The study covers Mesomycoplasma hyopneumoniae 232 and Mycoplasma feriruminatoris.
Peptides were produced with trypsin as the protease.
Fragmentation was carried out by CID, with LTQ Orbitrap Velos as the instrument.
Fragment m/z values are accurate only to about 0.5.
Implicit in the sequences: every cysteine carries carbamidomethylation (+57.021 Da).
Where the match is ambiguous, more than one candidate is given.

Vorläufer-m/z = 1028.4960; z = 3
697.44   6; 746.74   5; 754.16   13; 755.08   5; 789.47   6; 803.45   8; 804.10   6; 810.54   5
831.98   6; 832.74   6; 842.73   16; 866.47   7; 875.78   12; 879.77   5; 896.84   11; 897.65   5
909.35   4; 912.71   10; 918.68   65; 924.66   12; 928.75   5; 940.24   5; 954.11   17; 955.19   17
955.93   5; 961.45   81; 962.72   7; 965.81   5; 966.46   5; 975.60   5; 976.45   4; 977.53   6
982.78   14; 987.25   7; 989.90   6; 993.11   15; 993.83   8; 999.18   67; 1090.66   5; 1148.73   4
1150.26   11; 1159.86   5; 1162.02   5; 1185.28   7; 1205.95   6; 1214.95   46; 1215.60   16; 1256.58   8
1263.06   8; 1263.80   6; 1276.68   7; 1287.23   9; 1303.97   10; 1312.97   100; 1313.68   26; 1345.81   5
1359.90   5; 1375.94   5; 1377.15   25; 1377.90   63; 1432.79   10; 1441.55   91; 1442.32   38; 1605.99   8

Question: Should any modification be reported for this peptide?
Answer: Yes, record oxidation on M13.

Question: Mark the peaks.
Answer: 1312.97 (b24^2+), 1441.55 (b26^2+), 961.45 (b26^3+), 999.18 (b27^3+), 918.68 (b25^3+), 1214.95 (b22^2+), 1377.15 (b25^2+), 954.11 (b17^2+ or y18-H2O^2+), 982.78 (b18^2+), 754.16 (b13^2+), 875.78 (b24^3+), 896.84 (b16^2+ or y24^3+), 1150.26 (b21^2+), 1605.99 (b14), 803.45 (b14^2+), 789.47 (y15^2+), 831.98 (b15^2+)

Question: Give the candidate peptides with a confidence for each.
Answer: LPVSYIFSHDSLM(ox)VGEDGPTHEPVEQLA (0.90); or LP(ox)VSYIFSHDSLMVGEDGPTHEPVEQLA (0.05)
Same sequence; the site is what is uncertain.

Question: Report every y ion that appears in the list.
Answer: y15.

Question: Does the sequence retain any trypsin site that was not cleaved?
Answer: The peptide contains none.